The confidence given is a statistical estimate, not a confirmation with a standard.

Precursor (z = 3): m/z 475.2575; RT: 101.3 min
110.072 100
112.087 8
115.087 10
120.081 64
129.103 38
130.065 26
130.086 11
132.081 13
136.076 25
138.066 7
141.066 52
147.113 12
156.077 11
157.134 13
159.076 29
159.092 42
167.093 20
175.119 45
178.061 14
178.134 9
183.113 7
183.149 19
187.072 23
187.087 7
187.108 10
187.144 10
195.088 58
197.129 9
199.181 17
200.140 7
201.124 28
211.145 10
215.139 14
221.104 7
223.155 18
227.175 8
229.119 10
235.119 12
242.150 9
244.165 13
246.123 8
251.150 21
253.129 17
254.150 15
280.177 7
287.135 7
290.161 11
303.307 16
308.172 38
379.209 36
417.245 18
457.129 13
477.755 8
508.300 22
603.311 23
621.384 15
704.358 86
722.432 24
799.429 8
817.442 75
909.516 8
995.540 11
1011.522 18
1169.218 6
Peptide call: ADLLGHLTGELER
Match confidence: 0.99
Alternatives: none
Mods: none
Elemental formula: C61H102N18O21
Calculated monoisotopic mass: 1422.7467 Da
Error: +2.8 ppm
Share of listed intensity explained: 36%
Bond coverage: 8 of 12
Protein: Centrosomal protein of 164 kDa (Cep164, Q5DU05)
Location: 869-881
Observed mass: 1422.751 Da
Stretches of unproven order: A1-D2, G9-E10, L11-E12
Marked peaks:
110.072 100 imm H
112.087 8 imm R-NH3
115.087 10 ?
120.081 64 ?
129.103 38 ?
130.065 26 ?
130.086 11 ?
132.081 13 ?
136.076 25 ?
138.066 7 ?
141.066 52 ?
147.113 12 ?
156.077 11 ?
157.134 13 ?
159.076 29 a2
159.092 42 ?
167.093 20 ?
175.119 45 y1
178.061 14 ?
178.134 9 ?
183.113 7 ?
183.149 19 ?
187.072 23 b2
187.087 7 ?
187.108 10 ?
187.144 10 ?
195.088 58 ?
197.129 9 ?
199.181 17 ?
200.140 7 ?
201.124 28 ?
211.145 10 ?
215.139 14 ?
221.104 7 ?
223.155 18 ?
227.175 8 ?
229.119 10 ?
235.119 12 ?
242.150 9 ?
244.165 13 ?
246.123 8 ?
251.150 21 ?
253.129 17 ?
254.150 15 ?
280.177 7 ?
287.135 7 y2-NH3
290.161 11 ?
303.307 16 ?
308.172 38 int(LGH)
379.209 36 ?
417.245 18 y3
457.129 13 ?
477.755 8 y8^2
508.300 22 ?
603.311 23 y5
621.384 15 ?
704.358 86 y6
722.432 24 ?
799.429 8 y7-H2O
817.442 75 y7
909.516 8 ?
995.540 11 ?
1011.522 18 y9
1169.218 6 ?

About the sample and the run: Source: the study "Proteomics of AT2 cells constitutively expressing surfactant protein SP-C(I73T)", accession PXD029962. Sample source (organism): Mus musculus. The sample: strain: C57BL/6J; material: isolated lung alveolar type 2 cells; genotype: wild type (WT/CreERT). Protein digestion was performed with trypsin. Fragment spectra were generated by HCD and measured on Q Exactive HF.